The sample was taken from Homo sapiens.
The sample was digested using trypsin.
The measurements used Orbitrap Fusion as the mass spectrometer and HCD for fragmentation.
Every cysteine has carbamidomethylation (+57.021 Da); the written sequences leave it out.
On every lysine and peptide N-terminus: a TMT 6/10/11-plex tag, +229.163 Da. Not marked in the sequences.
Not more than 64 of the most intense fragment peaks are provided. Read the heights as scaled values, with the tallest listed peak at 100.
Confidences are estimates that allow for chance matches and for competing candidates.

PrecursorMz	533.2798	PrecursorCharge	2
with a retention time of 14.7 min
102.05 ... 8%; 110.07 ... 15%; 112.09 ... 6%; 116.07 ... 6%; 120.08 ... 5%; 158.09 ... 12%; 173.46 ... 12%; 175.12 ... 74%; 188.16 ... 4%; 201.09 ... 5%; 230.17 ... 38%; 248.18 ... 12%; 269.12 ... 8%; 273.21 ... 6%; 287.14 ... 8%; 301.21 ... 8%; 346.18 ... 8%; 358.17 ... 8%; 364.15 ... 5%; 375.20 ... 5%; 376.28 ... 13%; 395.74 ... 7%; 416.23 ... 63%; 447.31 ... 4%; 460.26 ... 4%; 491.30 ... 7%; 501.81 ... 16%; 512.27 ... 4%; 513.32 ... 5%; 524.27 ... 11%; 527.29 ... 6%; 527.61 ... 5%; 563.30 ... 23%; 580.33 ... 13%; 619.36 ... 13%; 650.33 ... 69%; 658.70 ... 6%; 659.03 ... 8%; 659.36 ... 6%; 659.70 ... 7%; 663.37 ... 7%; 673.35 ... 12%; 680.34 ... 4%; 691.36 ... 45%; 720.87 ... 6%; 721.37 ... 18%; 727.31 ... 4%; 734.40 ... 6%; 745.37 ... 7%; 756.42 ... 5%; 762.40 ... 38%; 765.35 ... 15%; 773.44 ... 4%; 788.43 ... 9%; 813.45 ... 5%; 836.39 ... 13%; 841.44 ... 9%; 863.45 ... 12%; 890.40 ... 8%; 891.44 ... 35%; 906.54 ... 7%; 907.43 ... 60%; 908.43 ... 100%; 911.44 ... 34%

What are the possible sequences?
* ADFQAER (prob. 99%)

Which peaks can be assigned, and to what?
175.12 -> y1 | 375.20 -> y3 | 650.33 -> y5 | 765.35 -> y6 | 301.21 -> b1 | 416.23 -> b2 | 563.30 -> b3 | 691.36 -> b4 | 762.40 -> b5 | 891.44 -> b6 | 158.09 -> y1-NH3 | 287.14 -> y2-NH3 | 358.17 -> y3-NH3 | 673.35 -> b4-H2O | 745.37 -> b5-NH3 | 273.21 -> a1 | 663.37 -> a4 | 734.40 -> a5 | 863.45 -> a6 | 524.27 -> prec-H2O^2 | 201.09 -> int. AE | 102.05 -> imm E | 112.09 -> imm R-NH3 | 120.08 -> imm F | 230.17 -> whole tag

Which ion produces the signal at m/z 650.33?
The peak at m/z 650.33 is assigned to y5, which represents the last 5 residues (FQAER), charge 1+.

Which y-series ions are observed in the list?
y1, y3, y5 and y6.

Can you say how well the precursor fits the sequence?
Expected m/z 533.2800; deviation -0.3 ppm.

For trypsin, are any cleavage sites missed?
Zero missed sites.